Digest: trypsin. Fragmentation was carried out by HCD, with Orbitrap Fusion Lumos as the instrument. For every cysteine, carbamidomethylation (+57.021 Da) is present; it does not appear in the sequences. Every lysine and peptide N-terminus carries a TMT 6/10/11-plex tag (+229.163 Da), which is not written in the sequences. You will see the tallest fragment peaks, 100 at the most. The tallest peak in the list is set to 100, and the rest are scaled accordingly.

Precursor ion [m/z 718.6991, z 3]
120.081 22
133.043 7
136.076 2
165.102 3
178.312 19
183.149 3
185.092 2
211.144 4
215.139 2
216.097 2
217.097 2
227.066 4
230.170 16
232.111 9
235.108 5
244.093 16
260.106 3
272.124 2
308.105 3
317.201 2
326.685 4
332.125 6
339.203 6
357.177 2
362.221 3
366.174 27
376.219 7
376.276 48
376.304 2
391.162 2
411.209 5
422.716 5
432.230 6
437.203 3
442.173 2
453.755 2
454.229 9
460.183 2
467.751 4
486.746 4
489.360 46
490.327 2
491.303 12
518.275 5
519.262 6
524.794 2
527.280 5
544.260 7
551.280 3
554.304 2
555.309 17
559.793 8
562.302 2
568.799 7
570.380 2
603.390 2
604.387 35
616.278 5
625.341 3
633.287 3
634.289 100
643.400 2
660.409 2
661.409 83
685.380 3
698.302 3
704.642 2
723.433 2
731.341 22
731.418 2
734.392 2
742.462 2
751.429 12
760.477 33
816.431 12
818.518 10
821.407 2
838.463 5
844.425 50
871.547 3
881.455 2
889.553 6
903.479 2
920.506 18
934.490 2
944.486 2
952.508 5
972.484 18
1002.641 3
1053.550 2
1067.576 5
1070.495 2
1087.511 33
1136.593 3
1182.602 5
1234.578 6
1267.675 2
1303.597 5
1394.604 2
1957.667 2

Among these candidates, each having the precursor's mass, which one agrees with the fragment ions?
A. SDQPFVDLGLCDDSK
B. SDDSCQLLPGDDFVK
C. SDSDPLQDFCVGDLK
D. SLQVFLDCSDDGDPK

Best fit: C
Ion matches (b and y): 6 for A, 4 for B, 18 for C and 2 for D.

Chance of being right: 0.99
Assignments: Imm-F at 120.081, Imm-C(cam) at 133.043, internal PL-CO at 183.149, internal PL at 211.144, internal QD-CO at 216.097, whole tag at 230.170, internal CV-CO at 232.111, internal QD at 244.093, internal CV at 260.106, internal VGD at 272.124, internal FC at 308.105, b1 at 317.201, internal PLQ at 339.203, internal LQD at 357.177, y1 at 376.276, internal QDF at 391.162, b2 at 432.230, internal DPLQ at 454.229, y2 at 489.360, b3 at 519.262, y3 at 604.387, b4-H2O at 616.278, b4 at 634.289, y4-H2O at 643.400, y4 at 661.409, b5 at 731.341, y5-H2O at 742.462, y5 at 760.477, a6 at 816.431, b6 at 844.425, y6-NH3 at 903.479, y6 at 920.506, a7 at 944.486, b7 at 972.484, y7 at 1067.576, b8 at 1087.511, y8 at 1182.602, b9 at 1234.578, b10 at 1394.604